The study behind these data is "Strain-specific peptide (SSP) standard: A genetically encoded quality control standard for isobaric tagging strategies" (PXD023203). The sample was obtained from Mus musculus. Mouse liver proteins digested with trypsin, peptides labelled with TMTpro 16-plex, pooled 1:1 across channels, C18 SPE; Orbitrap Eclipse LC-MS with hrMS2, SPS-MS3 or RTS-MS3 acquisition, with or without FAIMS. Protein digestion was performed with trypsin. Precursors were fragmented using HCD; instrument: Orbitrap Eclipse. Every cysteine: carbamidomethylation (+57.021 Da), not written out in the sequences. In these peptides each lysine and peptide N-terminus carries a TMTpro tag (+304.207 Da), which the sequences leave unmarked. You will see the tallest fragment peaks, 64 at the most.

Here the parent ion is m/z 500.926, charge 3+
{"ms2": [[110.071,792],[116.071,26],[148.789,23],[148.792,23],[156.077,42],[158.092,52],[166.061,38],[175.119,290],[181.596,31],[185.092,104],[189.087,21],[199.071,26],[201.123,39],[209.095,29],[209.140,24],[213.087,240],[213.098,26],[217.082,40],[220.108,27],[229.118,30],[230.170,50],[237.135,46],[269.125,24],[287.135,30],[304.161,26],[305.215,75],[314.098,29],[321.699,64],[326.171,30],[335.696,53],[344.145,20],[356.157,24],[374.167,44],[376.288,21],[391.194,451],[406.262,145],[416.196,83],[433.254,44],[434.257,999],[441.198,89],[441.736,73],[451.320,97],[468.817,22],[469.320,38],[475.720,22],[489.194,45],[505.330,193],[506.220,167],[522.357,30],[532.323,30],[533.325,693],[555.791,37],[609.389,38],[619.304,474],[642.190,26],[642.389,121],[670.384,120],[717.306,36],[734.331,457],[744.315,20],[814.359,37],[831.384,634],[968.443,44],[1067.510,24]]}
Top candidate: EVHPDIDSER - 0.99
Chemical formula: C57[13C]7H102N16[15N]2O23 | Calculated mass: 1499.7541 Da | Share of listed intensity explained: 89% | Protein match: Peroxisomal acyl-coenzyme A oxidase 2 (Acox2, Q9QXD1) | Position in protein: 17-26 | Species: Mus musculus | Measured neutral mass: 1499.756 Da
Fragment annotation: 434.257 = b1 | 110.071 = immonium H | 533.325 = b2 | 831.384 = y7 | 619.304 = y5 | 734.331 = y6 | 391.194 = y3 | 175.119 = y1 | 213.087 = internal PD | 505.330 = a2 | 506.220 = y4 | 406.262 = a1 | 642.389 = a3 | 670.384 = b3 | 185.092 = internal PD-CO | 441.198 = internal PDID | 416.196 = y7 2+ | 305.215 = tag ion | 441.736 = b5 2+ | 335.696 = b3 2+ | 158.092 = y1-NH3 | 237.135 = internal VH | 489.194 = y4-NH3 | 968.443 = y8 | 374.167 = y3-NH3 | 217.082 = internal SE | 201.123 = internal DI-CO | 555.791 = b7 2+ | 814.359 = y7-NH3 | 717.306 = y6-NH3 | 326.171 = internal PDI | 287.135 = y2-NH3 | 229.118 = internal DI | 199.071 = internal SE-H2O | 304.161 = y2 | 1067.510 = y9 | 209.140 = internal VH-CO | 475.720 = y8-H2O 2+ | 189.087 = internal SE-CO | 344.145 = internal DID